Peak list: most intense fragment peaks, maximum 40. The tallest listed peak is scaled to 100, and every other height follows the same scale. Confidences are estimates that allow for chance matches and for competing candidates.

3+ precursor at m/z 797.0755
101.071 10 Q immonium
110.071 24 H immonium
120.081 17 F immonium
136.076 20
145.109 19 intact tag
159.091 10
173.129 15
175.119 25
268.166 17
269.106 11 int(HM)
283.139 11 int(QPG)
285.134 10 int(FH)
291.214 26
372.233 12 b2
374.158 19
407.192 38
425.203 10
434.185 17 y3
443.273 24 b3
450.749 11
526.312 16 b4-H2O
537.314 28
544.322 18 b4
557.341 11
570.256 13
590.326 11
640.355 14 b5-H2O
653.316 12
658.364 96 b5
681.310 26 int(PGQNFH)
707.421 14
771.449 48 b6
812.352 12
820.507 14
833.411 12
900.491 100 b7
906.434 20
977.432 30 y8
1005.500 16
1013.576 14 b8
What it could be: {"[iTRAQ4plex]-LNATNIELATVQPGQNFHMF": 0.99}
Mass error: +1.2 ppm
Backbone bonds with an ion: 9 of 19
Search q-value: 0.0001
Protein match: Proteasome subunit alpha type-5 (Psma5, Q9Z2U1)
Taxon: Mus musculus
Residues the ladder does not order: L1-N2, A9-Q12, P13-F17, H18-F20

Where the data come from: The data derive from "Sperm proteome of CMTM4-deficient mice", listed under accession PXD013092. Material from Mus musculus was analysed. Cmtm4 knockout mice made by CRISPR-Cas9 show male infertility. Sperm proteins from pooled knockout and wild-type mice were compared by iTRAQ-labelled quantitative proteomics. Recorded for this sample: material: sperm; itraq mix: Cmtm4 knockout and wild type. Proteolytic enzyme: trypsin. The mass spectrometer used for acquisition was Q Exactive.